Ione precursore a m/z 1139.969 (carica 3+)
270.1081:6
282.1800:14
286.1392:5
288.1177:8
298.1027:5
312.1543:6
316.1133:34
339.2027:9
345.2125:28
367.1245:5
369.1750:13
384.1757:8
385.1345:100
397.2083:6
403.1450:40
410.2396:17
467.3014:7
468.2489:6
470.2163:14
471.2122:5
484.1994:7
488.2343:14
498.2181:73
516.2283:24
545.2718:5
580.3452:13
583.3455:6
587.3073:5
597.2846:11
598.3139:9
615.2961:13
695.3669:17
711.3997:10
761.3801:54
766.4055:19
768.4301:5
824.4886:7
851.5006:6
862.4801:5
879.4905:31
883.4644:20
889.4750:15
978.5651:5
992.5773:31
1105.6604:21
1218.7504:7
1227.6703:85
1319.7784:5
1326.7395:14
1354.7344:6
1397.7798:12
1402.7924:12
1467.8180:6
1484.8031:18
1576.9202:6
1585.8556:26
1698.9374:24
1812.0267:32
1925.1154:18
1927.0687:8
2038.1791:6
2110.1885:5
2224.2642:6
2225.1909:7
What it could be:
- DAESIVPAIQGIDALIILTSAVPQIKPGFDPTK (99%)
Theoretical neutral mass: 3416.8807 Da | Protein's organism: Glycine max
Fragment assignments: PAI internal = 282.1800 | GID internal = 286.1392 | a3 = 288.1177 | b3-H2O = 298.1027 | b3 = 316.1133 | PQI internal = 339.2027 | y3 = 345.2125 | b4-H2O = 385.1345 | b4 = 403.1450 | PAIQ internal = 410.2396 | a5 = 488.2343 | b5-H2O = 498.2181 | b5 = 516.2283 | PAIQGI internal = 580.3452 | b6-H2O = 597.2846 | b6 = 615.2961 | y7 = 761.3801 | y8 = 889.4750 | y11 = 1227.6703 | y12 = 1326.7395 | y13 = 1397.7798 | y14 = 1484.8031 | y15 = 1585.8556 | y16 = 1698.9374 | y17 = 1812.0267 | y18 = 1925.1154 | y19 = 2038.1791 | y21 = 2224.2642

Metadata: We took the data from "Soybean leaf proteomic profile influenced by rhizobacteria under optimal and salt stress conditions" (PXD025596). This sample is of Glycine max origin. Experimental condition: material: leaf; setting: growth chamber, vermiculite; time: 28 days after planting. Protease: trypsin. Which instrument? Q Exactive HF.